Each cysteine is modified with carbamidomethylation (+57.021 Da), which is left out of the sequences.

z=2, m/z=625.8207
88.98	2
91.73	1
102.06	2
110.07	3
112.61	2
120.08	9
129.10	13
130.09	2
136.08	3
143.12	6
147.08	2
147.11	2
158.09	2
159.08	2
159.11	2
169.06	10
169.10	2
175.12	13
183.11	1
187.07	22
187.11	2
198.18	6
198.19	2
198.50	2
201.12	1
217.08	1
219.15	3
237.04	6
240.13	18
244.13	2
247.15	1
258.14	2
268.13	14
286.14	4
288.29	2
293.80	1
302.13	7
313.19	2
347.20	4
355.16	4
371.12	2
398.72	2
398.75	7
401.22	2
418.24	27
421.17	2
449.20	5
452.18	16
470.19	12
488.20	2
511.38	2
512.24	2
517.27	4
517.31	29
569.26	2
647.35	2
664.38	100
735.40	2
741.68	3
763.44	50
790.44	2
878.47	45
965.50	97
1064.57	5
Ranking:
- EGVSDVFVAATR 0.99
Modified residues: none
Calculated mass: 1249.6303 Da
Error: -2.7 ppm
Cleavages seen: 9 of 11
Neutral mass: 1249.627 Da
Order not shown by the fragments: E1-G2, A10-T11
Peaks accounted for: 664.38 [y6], 965.50 [y9], 763.44 [y7], 878.47 [y8], 517.31 [y5], 418.24 [y4], 187.07 [b2], 268.13 [b3-H2O], 175.12 [y1], 470.19 [b5-H2O], 169.06 [b2-H2O], 120.08 [Imm-F], 302.13 [int. VSD], 449.20 [int. SDVF], 1064.57 [y10], 355.16 [b4-H2O], 286.14 [b3], 347.20 [y3], 219.15 [int. VF-CO], 488.20 [b5], 647.35 [y6-NH3], 258.14 [a3], 187.11 [int. VS], 569.26 [b6-H2O], 159.11 [int. VS-CO], 244.13 [int. GVS], 401.22 [y4-NH3], 102.06 [a1], 159.08 [a2], 169.10 [int. VS-H2O], 158.09 [y1-NH3], 247.15 [int. VF]

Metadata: The sample derives from Schistosoma mansoni. Recorded for this sample: material: esophageal fragment of adult worm; time: adult, 45 days after mouse infection. Proteins were proteolysed with trypsin. Instrument | Q Exactive HF.